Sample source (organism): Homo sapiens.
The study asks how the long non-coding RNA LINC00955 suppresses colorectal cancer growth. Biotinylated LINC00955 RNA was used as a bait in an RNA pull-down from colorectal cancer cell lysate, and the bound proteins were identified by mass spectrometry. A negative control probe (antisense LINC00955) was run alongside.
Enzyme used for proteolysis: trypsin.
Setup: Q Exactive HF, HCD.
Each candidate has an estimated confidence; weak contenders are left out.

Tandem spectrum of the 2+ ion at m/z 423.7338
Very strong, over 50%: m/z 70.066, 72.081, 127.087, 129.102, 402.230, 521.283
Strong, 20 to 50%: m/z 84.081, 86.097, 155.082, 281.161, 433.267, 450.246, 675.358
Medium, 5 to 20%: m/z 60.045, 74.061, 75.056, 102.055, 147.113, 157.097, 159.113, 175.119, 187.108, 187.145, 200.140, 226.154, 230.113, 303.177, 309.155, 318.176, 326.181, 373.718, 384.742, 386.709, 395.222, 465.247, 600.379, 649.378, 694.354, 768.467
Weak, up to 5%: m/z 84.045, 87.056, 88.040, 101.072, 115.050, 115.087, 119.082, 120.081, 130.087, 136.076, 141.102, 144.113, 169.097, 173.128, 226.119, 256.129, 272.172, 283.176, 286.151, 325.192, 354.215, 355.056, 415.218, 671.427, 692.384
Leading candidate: GPK[Carbamyl]AFQR (0.85)
Mods: carbamylation on K3
Formula: C37H59N13O10
Mass error: +2.7 ppm
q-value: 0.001
Protein's organism: Homo sapiens
Measured neutral mass: 845.453 Da
Assigned peaks:
imm. P 70.066
imm. Q-NH3 84.045
imm. Q 101.072
imm. F 120.081
a2 127.087
b2 155.082
y1 175.119
y2-NH3 286.151
y2 303.177
b3-NH3 309.155
b3 326.181
y6-NH3^2+ 386.709
y6^2+ 395.222
precursor-NH3^2+ 415.218
y3 450.246
y4 521.283
y5-NH3 675.358
y5 692.384